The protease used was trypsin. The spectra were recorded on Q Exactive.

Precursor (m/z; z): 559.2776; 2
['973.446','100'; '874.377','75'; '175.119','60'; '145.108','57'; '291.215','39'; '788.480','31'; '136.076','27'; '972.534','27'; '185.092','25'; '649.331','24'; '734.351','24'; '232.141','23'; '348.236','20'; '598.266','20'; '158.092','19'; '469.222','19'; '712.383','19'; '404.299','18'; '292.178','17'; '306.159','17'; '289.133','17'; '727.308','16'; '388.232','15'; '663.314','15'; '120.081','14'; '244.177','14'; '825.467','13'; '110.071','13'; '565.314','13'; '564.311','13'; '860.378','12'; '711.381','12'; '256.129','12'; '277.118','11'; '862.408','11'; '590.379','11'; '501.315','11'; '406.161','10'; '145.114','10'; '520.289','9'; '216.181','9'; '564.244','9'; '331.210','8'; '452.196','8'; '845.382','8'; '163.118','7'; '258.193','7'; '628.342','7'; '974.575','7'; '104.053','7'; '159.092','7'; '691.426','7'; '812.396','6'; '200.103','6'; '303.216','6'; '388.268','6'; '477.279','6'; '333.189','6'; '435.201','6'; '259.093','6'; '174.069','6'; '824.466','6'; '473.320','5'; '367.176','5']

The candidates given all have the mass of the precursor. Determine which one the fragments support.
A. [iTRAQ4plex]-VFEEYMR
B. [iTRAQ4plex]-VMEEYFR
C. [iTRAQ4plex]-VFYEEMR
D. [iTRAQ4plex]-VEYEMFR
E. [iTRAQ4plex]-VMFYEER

Pick A, [iTRAQ4plex]-VFEEYMR.

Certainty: firm, 99%
Fragment matches:
y1+: 175.119
y2+: 306.159
y3+: 469.222
y4+: 598.266
y5+: 727.308
y6+: 874.377
b1+: 244.177
b3+: 520.289
b4+: 649.331
b5+: 812.396
y1-NH3+: 158.092
y2-NH3+: 289.133
y3-NH3+: 452.196
a1+: 216.181
internal-FEE: 406.161
imm. M: 104.053
imm. F: 120.081
imm. Y: 136.076
tag ion: 145.108